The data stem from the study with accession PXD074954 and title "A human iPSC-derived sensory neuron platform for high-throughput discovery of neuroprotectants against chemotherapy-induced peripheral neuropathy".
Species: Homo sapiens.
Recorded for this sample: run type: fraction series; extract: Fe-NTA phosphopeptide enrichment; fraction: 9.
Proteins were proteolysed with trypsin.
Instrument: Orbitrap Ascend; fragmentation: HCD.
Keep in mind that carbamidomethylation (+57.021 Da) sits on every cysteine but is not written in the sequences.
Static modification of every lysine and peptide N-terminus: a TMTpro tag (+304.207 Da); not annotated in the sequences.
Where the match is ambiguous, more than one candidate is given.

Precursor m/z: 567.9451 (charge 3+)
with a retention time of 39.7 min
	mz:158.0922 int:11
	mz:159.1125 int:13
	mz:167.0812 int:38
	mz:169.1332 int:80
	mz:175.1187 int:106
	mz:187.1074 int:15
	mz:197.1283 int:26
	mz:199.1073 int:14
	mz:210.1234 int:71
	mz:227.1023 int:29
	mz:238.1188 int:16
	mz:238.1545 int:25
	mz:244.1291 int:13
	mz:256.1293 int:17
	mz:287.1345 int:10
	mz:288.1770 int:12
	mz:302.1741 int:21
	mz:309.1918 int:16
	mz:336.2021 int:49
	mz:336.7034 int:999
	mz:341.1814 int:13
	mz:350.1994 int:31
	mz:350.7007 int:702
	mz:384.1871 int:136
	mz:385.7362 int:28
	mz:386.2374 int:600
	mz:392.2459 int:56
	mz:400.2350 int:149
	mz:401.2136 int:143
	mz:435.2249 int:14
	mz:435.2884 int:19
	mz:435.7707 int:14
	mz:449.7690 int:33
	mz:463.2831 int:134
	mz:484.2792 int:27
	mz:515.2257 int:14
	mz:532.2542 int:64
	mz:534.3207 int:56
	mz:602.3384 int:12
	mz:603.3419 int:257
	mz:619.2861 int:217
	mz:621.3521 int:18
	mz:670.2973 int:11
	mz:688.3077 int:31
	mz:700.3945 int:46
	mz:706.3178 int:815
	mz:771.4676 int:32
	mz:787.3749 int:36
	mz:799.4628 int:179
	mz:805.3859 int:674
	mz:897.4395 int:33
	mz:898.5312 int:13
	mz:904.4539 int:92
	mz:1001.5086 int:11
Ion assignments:
m/z 175.1187: y1
m/z 401.2136: y3
m/z 532.2542: y4
m/z 619.2861: y5
m/z 706.3178: y6
m/z 805.3859: y7
m/z 904.4539: y8
m/z 1001.5086: y9
m/z 392.2459: b1
m/z 463.2831: b2
m/z 534.3207: b3
m/z 897.4395: b6
m/z 158.0922: y1-NH3
m/z 287.1345: y2-NH3
m/z 384.1871: y3-NH3
m/z 515.2257: y4-NH3
m/z 688.3077: y6-H2O
m/z 787.3749: y7-H2O
m/z 603.3419: b4-H3PO4
m/z 700.3945: b5-H3PO4
m/z 799.4628: b6-H3PO4
m/z 898.5312: b7-H3PO4
m/z 435.2884: a2
m/z 159.1125: internal VS-CO
m/z 169.1332: internal PV-CO
m/z 187.1074: internal VS
m/z 197.1283: internal PV
m/z 199.1073: internal PE-CO
m/z 227.1023: internal PE
Likeliest peptide: SAAS(ph)PVVSSMPER, confident
Modified residues: phosphorylation on S4; Elemental formula: C62[13C]7H118N17[15N]2O26PS; Calculated monoisotopic mass: 1700.8129 Da; Precursor mass error: +0.3 ppm; Explained intensity: 53%; Species: Homo sapiens; Measured neutral mass: 1700.813 Da; Order not shown by the fragments: P11-E12